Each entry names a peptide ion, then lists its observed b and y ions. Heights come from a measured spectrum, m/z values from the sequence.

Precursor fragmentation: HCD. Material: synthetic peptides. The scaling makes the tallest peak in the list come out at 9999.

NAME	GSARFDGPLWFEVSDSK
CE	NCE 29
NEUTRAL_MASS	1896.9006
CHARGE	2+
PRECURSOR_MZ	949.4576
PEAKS
[147.113]=1708 "y1"
[234.145]=8949 "y2"
[349.172]=2215 "y3"
[372.199]=861 "b4"
[436.204]=6406 "y4"
[451.230]=177 "b9++"
[519.267]=323 "b5"
[535.272]=4399 "y5"
[544.270]=1797 "b10++"
[604.303]=310 "y10++"
[617.804]=612 "b11++"
[634.294]=9999 "b6"
[664.315]=2717 "y6"
[682.325]=1518 "b12++"
[691.316]=873 "b7"
[731.859]=283 "b13++"
[775.375]=214 "b14++"
[811.383]=3806 "y7"
[832.889]=371 "b15++"
[876.405]=276 "b16++"
[877.431]=342 "y15++"
[901.453]=4326 "b9"
[997.463]=1832 "y8"
[1087.532]=4536 "b10"
[1207.599]=1013 "y10"
[1234.600]=2145 "b11"
[1264.621]=3435 "y11"
[1363.643]=4011 "b12"
[1379.648]=249 "y12"
[1462.711]=2374 "b13"
[1526.716]=427 "y13"
[1549.743]=994 "b14"
[1664.770]=3752 "b15"
END

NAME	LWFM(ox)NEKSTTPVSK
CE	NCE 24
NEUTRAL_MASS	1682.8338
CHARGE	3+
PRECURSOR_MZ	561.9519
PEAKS
[147.113]=79 "y1"
[234.145]=190 "y2"
[300.171]=1516 "b2"
[430.266]=223 "y4"
[447.239]=35 "b3"
[531.314]=88 "y5"
[545.791]=106 "y10++"
[594.274]=27 "b4"
[619.308]=566 "y11++"
[632.361]=89 "y6"
[692.842]=9999 "y12++"
[719.393]=268 "y7"
[785.882]=3059 "y13++"
[837.360]=36 "b6"
[847.488]=104 "y8"
[1090.574]=72 "y10"
[1254.582]=23 "b10"
END

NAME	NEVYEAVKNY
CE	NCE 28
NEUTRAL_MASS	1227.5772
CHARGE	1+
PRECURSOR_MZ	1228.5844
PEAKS
[244.093]=2544 "b2"
[296.124]=923 "y2"
[343.161]=5600 "b3"
[424.219]=5639 "y3"
[506.225]=2121 "b4"
[523.287]=2602 "y4"
[594.325]=3112 "y5"
[635.267]=3520 "b5"
[706.304]=9999 "b6"
[723.367]=1820 "y6"
[805.373]=5273 "b7"
[886.430]=1841 "y7"
[933.468]=702 "b8"
[985.499]=1047 "y8"
[1047.510]=4643 "b9"
[1114.542]=307 "y9"
END

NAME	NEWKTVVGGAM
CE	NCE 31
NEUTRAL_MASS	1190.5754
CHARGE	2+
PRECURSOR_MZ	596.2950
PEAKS
[150.058]=9999 "y1"
[221.095]=3442 "y2"
[244.093]=4392 "b2"
[278.117]=503 "y3"
[335.138]=1321 "y4"
[430.172]=1494 "b3"
[434.207]=922 "y5"
[486.251]=349 "b9++"
[521.769]=221 "b10++"
[558.267]=301 "b4"
[634.323]=368 "y7"
[659.315]=1465 "b5"
[758.383]=1313 "b6"
[762.418]=1700 "y8"
[857.452]=1568 "b7"
[914.473]=370 "b8"
[948.497]=3029 "y9"
[971.495]=1363 "b9"
[1042.532]=1049 "b10"
END

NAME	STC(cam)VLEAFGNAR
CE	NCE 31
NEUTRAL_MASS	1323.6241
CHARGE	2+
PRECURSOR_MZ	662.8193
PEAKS
[175.119]=724 "y1"
[189.087]=848 "b2"
[246.156]=441 "y2"
[349.118]=2322 "b3"
[360.199]=368 "y3"
[417.220]=2522 "y4"
[439.230]=31 "y8++"
[448.186]=1330 "b4"
[561.270]=298 "b5"
[564.289]=3413 "y5"
[568.779]=164 "y10++"
[619.303]=39 "y11++"
[635.326]=5493 "y6"
[690.313]=133 "b6"
[761.350]=70 "b7"
[764.369]=7489 "y7"
[877.453]=9999 "y8"
[908.418]=35 "b8"
[976.521]=3012 "y9"
[1136.552]=1360 "y10"
END

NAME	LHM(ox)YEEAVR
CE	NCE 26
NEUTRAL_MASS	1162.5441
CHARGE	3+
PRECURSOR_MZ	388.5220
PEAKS
[173.116]=439 "y3++"
[175.119]=5356 "y1"
[199.596]=185 "b3++"
[251.150]=3247 "b2"
[274.187]=4030 "y2"
[345.224]=8466 "y3"
[345.649]=615 "b5++"
[398.186]=5742 "b3"
[474.267]=9999 "y4"
[561.249]=3789 "b4"
[603.310]=606 "y5"
[690.292]=1379 "b5"
[819.334]=511 "b6"
END

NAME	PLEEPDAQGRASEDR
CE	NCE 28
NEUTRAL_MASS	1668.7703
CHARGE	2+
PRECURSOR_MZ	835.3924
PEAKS
[175.119]=9999 "y1"
[211.144]=452 "b2"
[290.146]=5678 "y2"
[340.187]=704 "b3"
[469.229]=3344 "b4"
[495.242]=7973 "y9++"
[601.281]=8900 "y11++"
[665.803]=8871 "y12++"
[681.309]=5771 "b6"
[730.324]=922 "y13++"
[989.476]=3420 "y9"
[1380.639]=3117 "b13"
[1495.666]=3676 "b14"
END

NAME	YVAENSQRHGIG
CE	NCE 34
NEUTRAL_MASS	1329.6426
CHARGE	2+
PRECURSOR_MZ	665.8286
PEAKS
[263.139]=5751 "b2"
[334.176]=1667 "b3"
[383.204]=1782 "y4"
[434.723]=972 "y8++"
[534.763]=4204 "y10++"
[539.305]=730 "y5"
[543.260]=906 "b9++"
[571.771]=2097 "b10++"
[584.297]=1726 "y11++"
[667.363]=1304 "y6"
[754.395]=2008 "y7"
[868.438]=3850 "y8"
[997.481]=3125 "y9"
[1068.518]=9999 "y10"
END

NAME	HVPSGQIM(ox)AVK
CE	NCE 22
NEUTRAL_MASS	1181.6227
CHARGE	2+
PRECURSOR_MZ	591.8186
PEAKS
[147.113]=67 "y1"
[237.135]=9999 "b2"
[246.181]=22 "y2"
[317.218]=24 "y3"
[421.219]=13 "b4"
[433.713]=62 "b8++"
[464.254]=31 "y4"
[469.232]=107 "b9++"
[473.755]=298 "y9++"
[518.766]=54 "b10++"
[523.289]=343 "y10++"
[577.338]=19 "y5"
[719.383]=22 "b7"
[762.418]=33 "y7"
[849.450]=45 "y8"
[866.419]=22 "b8"
[937.456]=52 "b9"
[946.503]=9081 "y9"
[1036.524]=76 "b10"
[1045.571]=119 "y10"
END

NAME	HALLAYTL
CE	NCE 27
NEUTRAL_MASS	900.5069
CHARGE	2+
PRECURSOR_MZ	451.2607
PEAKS
[132.102]=4870 "y1"
[209.103]=1503 "b2"
[233.150]=6616 "y2"
[253.658]=75 "b5++"
[322.187]=1164 "b3"
[335.190]=216 "b6++"
[385.713]=1499 "b7++"
[396.213]=144 "y3"
[435.271]=1909 "b4"
[506.309]=9008 "b5"
[669.372]=9999 "b6"
[770.420]=2658 "b7"
END

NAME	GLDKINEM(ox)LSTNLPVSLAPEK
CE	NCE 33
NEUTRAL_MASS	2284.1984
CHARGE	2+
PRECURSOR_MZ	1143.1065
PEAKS
[147.113]=1222 "y1"
[171.113]=587 "b2"
[373.208]=9999 "y3"
[444.245]=4016 "y4"
[527.319]=3088 "b5"
[644.361]=1846 "y6"
[723.369]=997 "b13++"
[770.404]=837 "b7"
[840.483]=5034 "y8"
[1168.657]=1214 "y11"
[1255.689]=1728 "y12"
[1368.773]=1170 "y13"
[1445.730]=1450 "b13"
[1515.809]=770 "y14"
END